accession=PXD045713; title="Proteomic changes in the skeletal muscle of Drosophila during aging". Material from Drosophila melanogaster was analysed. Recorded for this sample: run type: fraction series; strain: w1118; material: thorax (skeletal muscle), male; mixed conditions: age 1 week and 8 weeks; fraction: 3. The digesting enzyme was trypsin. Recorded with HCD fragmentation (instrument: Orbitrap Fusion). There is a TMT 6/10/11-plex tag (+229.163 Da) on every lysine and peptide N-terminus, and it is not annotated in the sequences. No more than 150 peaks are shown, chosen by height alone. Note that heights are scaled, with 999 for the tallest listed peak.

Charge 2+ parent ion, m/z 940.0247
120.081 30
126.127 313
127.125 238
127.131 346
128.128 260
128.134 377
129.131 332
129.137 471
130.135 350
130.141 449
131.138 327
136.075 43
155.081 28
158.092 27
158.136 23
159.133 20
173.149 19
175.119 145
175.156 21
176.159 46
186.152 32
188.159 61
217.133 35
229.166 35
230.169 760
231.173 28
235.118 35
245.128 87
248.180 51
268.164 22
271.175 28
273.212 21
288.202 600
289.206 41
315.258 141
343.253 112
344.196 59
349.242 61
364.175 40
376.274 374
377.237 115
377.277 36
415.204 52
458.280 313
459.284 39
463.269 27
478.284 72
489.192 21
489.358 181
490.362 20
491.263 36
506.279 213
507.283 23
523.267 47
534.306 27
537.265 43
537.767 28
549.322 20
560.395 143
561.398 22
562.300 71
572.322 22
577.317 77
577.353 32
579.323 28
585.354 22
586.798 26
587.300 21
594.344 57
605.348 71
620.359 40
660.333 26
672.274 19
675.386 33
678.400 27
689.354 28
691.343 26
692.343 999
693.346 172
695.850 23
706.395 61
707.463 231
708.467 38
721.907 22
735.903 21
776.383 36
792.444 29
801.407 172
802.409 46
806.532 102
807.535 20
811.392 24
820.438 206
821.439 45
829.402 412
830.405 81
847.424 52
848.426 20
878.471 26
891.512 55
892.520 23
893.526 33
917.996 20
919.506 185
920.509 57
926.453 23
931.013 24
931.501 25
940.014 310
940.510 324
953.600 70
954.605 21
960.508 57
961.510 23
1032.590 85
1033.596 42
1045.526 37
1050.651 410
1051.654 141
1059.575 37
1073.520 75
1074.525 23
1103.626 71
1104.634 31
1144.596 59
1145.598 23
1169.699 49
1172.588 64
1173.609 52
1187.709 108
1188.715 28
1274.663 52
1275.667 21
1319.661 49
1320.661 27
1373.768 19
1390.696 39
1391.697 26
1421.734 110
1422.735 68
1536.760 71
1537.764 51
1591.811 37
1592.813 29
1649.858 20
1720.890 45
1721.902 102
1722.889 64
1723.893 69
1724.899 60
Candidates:
- FEADHPFVFAIK: secure, 99%
Modifications: only the fixed ones
Molecular formula: C86[13C]8H137N17[15N]2O21
Share of listed intensity explained: 65%
Bonds covered: 11 of 11
Protein: Serpin, putative (Spn43Ab, Q9U5W8)
Residues: 365-376
Protein's organism: Drosophila melanogaster
Measured neutral mass: 1878.035 Da
Explained peaks: 120.08 imm. F; 126.13 reporter; 127.13 reporter; 127.13 reporter; 128.13 reporter; 128.13 reporter; 129.13 reporter; 129.14 reporter; 130.14 reporter; 130.14 reporter; 131.14 reporter; 217.13 internal-PF-CO; 230.17 whole tag; 231.17 whole tag iso1; 235.12 internal-HP; 245.13 internal-PF; 344.20 internal-PFV; 349.24 a1; 376.27 y1; 377.24 b1; 377.28 y1 iso1; 478.28 a2; 489.36 y2; 490.36 y2 iso1; 491.26 internal-PFVF; 506.28 b2; 507.28 b2 iso1; 537.27 b7(2+); 537.77 b7(2+) iso1; 549.32 a3; 560.40 y3; 561.40 y3 iso1; 562.30 internal-PFVFA; 577.32 b3; 586.80 b8(2+); 587.30 b8(2+) iso1; 660.33 b9(2+); 675.39 internal-PFVFAI; 692.34 b4; 693.35 b4 iso1; 695.85 b10(2+); 707.46 y4; 708.47 y4 iso1; 801.41 a5; 802.41 a5 iso1; 806.53 y5; 807.54 y5 iso1; 811.39 b5-H2O; 829.40 b5; 830.41 b5 iso1; 926.45 b6; 931.01 parent-H2O(2+); 953.60 y6; 954.61 y6 iso1; 1045.53 a7; 1050.65 y7; 1051.65 y7 iso1; 1073.52 b7; 1074.53 b7 iso1; 1144.60 a8; 1145.60 a8 iso1; 1172.59 b8; 1187.71 y8; 1188.72 y8 iso1; 1319.66 b9; 1320.66 b9 iso1; 1373.77 y10; 1390.70 b10; 1391.70 b10 iso1
Probably co-isolated: IDFTNVLASGTQDIR, 2+, precursor 940.01. Ions: 175.12 y1; 288.20 y2; 458.28 b2; 605.35 b3; 689.35 y6; 706.40 b4; 776.38 y7; 820.44 b5; 847.42 y8; 919.51 b6; 960.51 y9; 1032.59 b7; 1059.58 y10; 1103.63 b8; 1274.66 y12; 1421.73 y13; 1536.76 y14; 1591.81 b13